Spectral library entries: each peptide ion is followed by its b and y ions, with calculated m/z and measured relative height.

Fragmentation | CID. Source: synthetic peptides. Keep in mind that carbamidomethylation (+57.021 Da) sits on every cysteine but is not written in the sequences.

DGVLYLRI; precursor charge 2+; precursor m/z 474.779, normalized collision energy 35
132.102: 1 "y1"
173.056: 3 "b2"
272.124: 52 "b3"
282.679: 1 "y4++"
288.203: 8 "y2"
339.221: 3 "y5++"
385.208: 27 "b4"
388.755: 6 "y6++"
401.287: 27 "y3"
409.232: 25 "b7++"
417.266: 2 "y7++"
548.271: 15 "b5"
564.350: 62 "y4"
661.356: 6 "b6"
677.434: 100 "y5"
776.503: 1 "y6"
817.457: 14 "b7"

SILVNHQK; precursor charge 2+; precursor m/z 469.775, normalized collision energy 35
147.113: 3 "y1"
201.123: 28 "b2"
263.640: 1 "y4++"
275.171: 8 "y2"
313.174: 6 "y5++"
314.207: 20 "b3"
369.716: 100 "y6++"
396.722: 1 "b7++"
412.230: 21 "y3"
413.276: 29 "b4"
426.259: 6 "y7++"
526.273: 34 "y4"
527.319: 5 "b5"
625.342: 39 "y5"
664.378: 14 "b6"
738.426: 67 "y6"
792.436: 8 "b7"
851.510: 1 "y7"

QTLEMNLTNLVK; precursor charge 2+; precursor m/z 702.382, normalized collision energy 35
230.114: 1 "b2"
246.181: 20 "y2"
343.198: 7 "b3"
359.265: 20 "y3"
401.245: 1 "y7++"
472.240: 2 "b4"
473.308: 51 "y4"
574.356: 91 "y5"
603.281: 5 "b5"
638.352: 7 "y11++"
687.440: 25 "y6"
717.324: 5 "b6"
801.483: 45 "y7"
830.408: 33 "b7"
931.455: 17 "b8"
932.523: 7 "y8"
1045.498: 4 "b9"
1061.566: 4 "y9"
1158.582: 33 "b10"
1174.650: 1 "y10"
1257.651: 100 "b11"
1275.698: 1 "y11"

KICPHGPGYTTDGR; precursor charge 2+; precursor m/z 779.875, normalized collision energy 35
232.140: 21 "y2"
242.186: 1 "b2"
347.167: 2 "y3"
385.177: 4 "y7++"
402.217: 10 "b3"
424.216: 1 "b8++"
433.704: 1 "y8++"
448.215: 1 "y4"
462.215: 1 "y9++"
499.270: 1 "b4"
530.744: 79 "y10++"
549.263: 7 "y5"
579.270: 12 "y11++"
636.329: 15 "b5"
659.286: 28 "y12++"
664.309: 3 "b12++"
693.350: 12 "b6"
712.326: 5 "y6"
715.828: 40 "y13++"
769.348: 3 "y7"
790.403: 1 "b7"
847.424: 3 "b8"
866.400: 41 "y8"
923.422: 58 "y9"
1010.488: 5 "b9"
1060.481: 10 "y10"
1111.535: 1 "b10"
1157.533: 100 "y11"
1212.583: 2 "b11"
1317.564: 7 "y12"
1327.610: 75 "b12"
1384.631: 2 "b13"
1430.648: 1 "y13"

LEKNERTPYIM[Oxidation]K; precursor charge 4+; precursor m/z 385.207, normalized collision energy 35
147.113: 2 "y1"
186.118: 1 "b3++"
204.120: 3 "y3++"
243.134: 7 "b2"
243.140: 7 "b4++"
257.477: 1 "b6+++"
285.651: 1 "y4++"
291.159: 1 "b7+++"
294.148: 25 "y2"
307.661: 2 "b5++"
308.837: 4 "y7+++"
323.510: 7 "b8+++"
334.178: 4 "y5++"
351.851: 1 "y8+++"
371.229: 1 "b3"
377.865: 7 "b9+++"
407.232: 44 "y3"
415.559: 1 "b10+++"
432.564: 37 "y10+++"
436.235: 6 "b7++"
462.752: 6 "y7++"
464.571: 4 "b11+++"
475.578: 100 "y11+++"
484.762: 22 "b8++"
485.272: 22 "b4"
527.273: 5 "y8++"
566.293: 49 "b9++"
570.296: 4 "y4"
584.295: 5 "y9++"
614.314: 2 "b5"
622.835: 8 "b10++"
648.342: 1 "y10++"
667.348: 1 "y5"
696.353: 1 "b11++"
768.396: 1 "y6"
871.463: 1 "b7"
1131.579: 1 "b9"

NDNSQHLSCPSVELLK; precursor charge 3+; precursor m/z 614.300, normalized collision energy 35
187.144: 1 "y3++"
230.077: 13 "b2"
260.197: 1 "y2"
301.200: 1 "y5++"
344.120: 1 "b3"
348.638: 2 "b6++"
373.281: 2 "y3"
393.242: 46 "y7++"
405.180: 5 "b7++"
431.152: 8 "b4"
448.696: 11 "b8++"
473.257: 21 "y8++"
502.324: 14 "y4"
516.773: 4 "y9++"
528.712: 37 "b9++"
559.211: 3 "b5"
573.315: 5 "y10++"
577.238: 4 "b10++"
601.392: 8 "y5"
620.754: 1 "b11++"
641.845: 7 "y11++"
670.288: 1 "b12++"
688.424: 9 "y6"
696.270: 5 "b6"
705.874: 7 "y12++"
734.810: 2 "b13++"
749.390: 32 "y13++"
785.477: 100 "y7"
806.412: 84 "y14++"
809.354: 5 "b7"
847.894: 5 "b15++"
863.925: 14 "y15++"
896.386: 9 "b8"
945.507: 13 "y8"
1032.539: 5 "y9"
1056.416: 11 "b9"
1145.623: 1 "y10"
1282.682: 1 "y11"

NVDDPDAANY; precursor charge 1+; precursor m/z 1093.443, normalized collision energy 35
329.146: 1 "b3"
367.161: 1 "y3"
438.198: 1 "y4"
444.173: 4 "b4"
541.225: 1 "b5"
553.225: 1 "y5"
650.278: 77 "y6"
656.252: 7 "b6"
727.289: 43 "b7"
765.305: 15 "y7"
798.326: 100 "b8"
880.332: 12 "y8"
912.369: 68 "b9"
979.400: 3 "y9"

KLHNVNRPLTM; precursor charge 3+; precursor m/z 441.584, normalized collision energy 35
150.058: 46 "y1"
190.126: 7 "b3++"
242.186: 4 "b2"
251.106: 41 "y2"
309.176: 1 "y5++"
364.190: 1 "y3"
366.197: 2 "y6++"
379.245: 18 "b3"
415.731: 5 "y7++"
431.754: 30 "b7++"
461.243: 23 "y4"
480.280: 3 "b8++"
493.288: 11 "b4"
536.822: 100 "b9++"
541.282: 16 "y9++"
592.357: 4 "b5"
597.824: 20 "y10++"
617.344: 14 "y5"
706.399: 1 "b6"
731.387: 99 "y6"
830.455: 6 "y7"
862.501: 1 "b7"
944.498: 4 "y8"
1072.637: 1 "b9"

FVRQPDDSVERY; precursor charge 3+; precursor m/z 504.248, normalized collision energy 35
182.081: 3 "y1"
202.126: 1 "b3++"
234.116: 1 "y3++"
247.144: 12 "b2"
266.156: 1 "b4++"
283.650: 5 "y4++"
314.682: 1 "b5++"
327.166: 6 "y5++"
338.182: 4 "y2"
372.195: 27 "b6++"
384.680: 2 "y6++"
403.245: 3 "b3"
429.709: 16 "b7++"
442.193: 1 "y7++"
467.225: 47 "y3"
473.225: 14 "b8++"
490.720: 13 "y8++"
522.759: 7 "b9++"
531.304: 11 "b4"
554.749: 1 "y9++"
566.293: 22 "y4"
587.280: 1 "b10++"
628.357: 1 "b5"
632.799: 100 "y10++"
653.325: 18 "y5"
665.331: 6 "b11++"
682.334: 10 "y11++"
743.383: 4 "b6"
768.352: 17 "y6"
858.410: 4 "b7"
883.379: 1 "y7"
945.442: 3 "b8"
980.432: 1 "y8"
1044.511: 1 "b9"
1108.491: 1 "y9"

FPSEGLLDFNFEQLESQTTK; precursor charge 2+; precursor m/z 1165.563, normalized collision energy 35
332.160: 1 "b3"
349.208: 5 "y3"
461.203: 7 "b4"
477.267: 3 "y4"
518.225: 3 "b5"
564.299: 32 "y5"
631.309: 12 "b6"
693.341: 23 "y6"
736.357: 1 "y12++"
744.393: 15 "b7"
806.425: 24 "y7"
850.412: 1 "y14++"
859.420: 49 "b8"
934.484: 23 "y8"
935.465: 9 "y16++"
999.986: 3 "y17++"
1006.488: 12 "b9"
1043.502: 7 "y18++"
1063.527: 41 "y9"
1092.029: 23 "y19++"
1120.531: 12 "b10"
1210.595: 44 "y10"
1267.599: 8 "b11"
1324.638: 62 "y11"
1396.642: 12 "b12"
1471.706: 100 "y12"
1524.701: 10 "b13"
1586.733: 95 "y13"
1637.785: 8 "b14"
1699.817: 47 "y14"
1766.827: 14 "b15"
1812.901: 7 "y15"
1853.859: 2 "b16"
1869.923: 22 "y16"
1981.918: 5 "b17"
1998.965: 4 "y17"

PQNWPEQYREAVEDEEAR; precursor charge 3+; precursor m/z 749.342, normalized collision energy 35
226.119: 5 "b2"
246.156: 5 "y2"
310.138: 1 "y5++"
340.162: 7 "b3"
374.659: 1 "y6++"
375.199: 2 "y3"
424.193: 1 "y7++"
459.712: 2 "y8++"
504.241: 9 "y4"
524.233: 3 "y9++"
526.241: 8 "b4"
600.283: 3 "b9++"
602.284: 5 "y10++"
619.268: 8 "y5"
623.294: 3 "b5"
683.815: 11 "y11++"
812.366: 5 "y13++"
847.379: 4 "y7"
860.892: 100 "y14++"
871.892: 11 "b14++"
880.395: 4 "b7"
918.416: 9 "y8"
936.413: 5 "b15++"
953.932: 35 "y15++"
1000.935: 10 "b16++"
1036.453: 2 "b17++"
1043.458: 1 "b8"
1047.459: 2 "y9"
1074.983: 6 "y17++"
1199.559: 1 "b9"
1203.560: 1 "y10"
1328.602: 1 "b10"
1366.623: 1 "y11"
1498.707: 1 "b12"
1720.777: 1 "y14"